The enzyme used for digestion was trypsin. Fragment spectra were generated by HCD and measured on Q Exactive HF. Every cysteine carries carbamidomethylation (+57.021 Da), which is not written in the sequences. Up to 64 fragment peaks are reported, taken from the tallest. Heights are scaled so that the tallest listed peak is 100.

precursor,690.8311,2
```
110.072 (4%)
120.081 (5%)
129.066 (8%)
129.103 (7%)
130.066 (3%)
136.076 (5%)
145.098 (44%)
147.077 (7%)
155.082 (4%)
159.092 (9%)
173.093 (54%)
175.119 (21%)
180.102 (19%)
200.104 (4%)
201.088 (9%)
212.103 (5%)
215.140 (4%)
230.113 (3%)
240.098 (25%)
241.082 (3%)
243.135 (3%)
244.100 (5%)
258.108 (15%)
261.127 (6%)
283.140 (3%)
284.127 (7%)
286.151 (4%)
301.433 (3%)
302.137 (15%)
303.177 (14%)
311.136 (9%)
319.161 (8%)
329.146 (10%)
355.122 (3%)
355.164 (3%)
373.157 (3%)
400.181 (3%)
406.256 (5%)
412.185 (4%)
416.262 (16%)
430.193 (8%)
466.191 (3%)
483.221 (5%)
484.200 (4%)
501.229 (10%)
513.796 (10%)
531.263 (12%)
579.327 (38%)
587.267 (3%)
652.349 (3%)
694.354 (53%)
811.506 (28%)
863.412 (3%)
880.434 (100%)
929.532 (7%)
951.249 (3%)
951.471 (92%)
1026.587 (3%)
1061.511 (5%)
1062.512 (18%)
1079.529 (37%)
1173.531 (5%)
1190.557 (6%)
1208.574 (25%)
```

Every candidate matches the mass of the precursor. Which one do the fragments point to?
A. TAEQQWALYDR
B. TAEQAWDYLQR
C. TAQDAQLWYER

TAEQAWDYLQR, candidate B. Matching the b and y ions to the spectrum gives 7 for A, 13 for B and 3 for C.

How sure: high
Peak labels:
136.076,imm(Y)
145.098,a2
155.082,b2-H2O
159.092,imm(W)
173.093,b2
175.119,y1
200.104,int QA
201.088,int AE
230.113,int EQ-CO
240.098,int EQ-H2O
258.108,int EQ
284.127,b3-H2O
286.151,y2-NH3
302.137,b3
303.177,y2
311.136,int AEQ-H2O
329.146,int AEQ
400.181,int AEQA
412.185,b4-H2O
416.262,y3
430.193,b4
483.221,b5-H2O
484.200,b5-NH3
501.229,b5
531.263,y8-H2O^2+
579.327,y4
694.354,y5
863.412,y6-NH3
880.434,y6
951.471,y7
1061.511,y8-H2O
1062.512,y8-NH3
1079.529,y8
1190.557,y9-H2O
1208.574,y9